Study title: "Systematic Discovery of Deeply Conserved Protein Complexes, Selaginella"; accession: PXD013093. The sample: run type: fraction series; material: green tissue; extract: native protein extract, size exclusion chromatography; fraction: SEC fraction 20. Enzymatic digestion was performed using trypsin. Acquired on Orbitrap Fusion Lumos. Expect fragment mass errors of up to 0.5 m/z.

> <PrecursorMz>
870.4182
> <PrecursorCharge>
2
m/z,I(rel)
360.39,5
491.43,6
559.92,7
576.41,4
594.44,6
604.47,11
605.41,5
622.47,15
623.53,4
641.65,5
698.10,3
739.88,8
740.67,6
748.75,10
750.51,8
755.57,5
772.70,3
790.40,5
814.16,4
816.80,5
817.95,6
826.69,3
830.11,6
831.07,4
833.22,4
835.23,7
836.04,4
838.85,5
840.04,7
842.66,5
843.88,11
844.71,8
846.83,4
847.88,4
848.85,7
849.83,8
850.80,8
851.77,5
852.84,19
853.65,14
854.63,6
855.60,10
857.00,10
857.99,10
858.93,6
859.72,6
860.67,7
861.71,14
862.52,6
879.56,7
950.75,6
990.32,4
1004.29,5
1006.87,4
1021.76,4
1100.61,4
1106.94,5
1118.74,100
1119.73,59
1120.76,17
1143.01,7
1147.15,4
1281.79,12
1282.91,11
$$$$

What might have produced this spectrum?
LMLTYPAAESSGENTR (prob. 0.99)

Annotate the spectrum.
559.92 is y11++, 576.41 is y5+, 594.44 is a5+, 604.47 is b5-H2O+, 605.41 is b5-H2O+ M+1, 622.47 is b5+, 623.53 is b5+ M+1, 748.75 is y14++, 750.51 is y7+, 772.70 is b7-H2O+, 814.16 is y15++, 879.56 is y8+, 1021.76 is y10+, 1100.61 is y11-H2O+, 1118.74 is y11+, 1119.73 is y11+ M+1, 1281.79 is y12+, 1282.91 is y12+ M+1

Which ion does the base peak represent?
The peak at m/z 1118.74 is assigned to y11+, which represents the last 11 residues (PAAESSGENTR), charge 1+.

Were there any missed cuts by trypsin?
The peptide contains none.

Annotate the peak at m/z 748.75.
The ion observed at m/z 748.75 is y14++. It represents the last 14 residues (LTYPAAESSGENTR), charge 2+.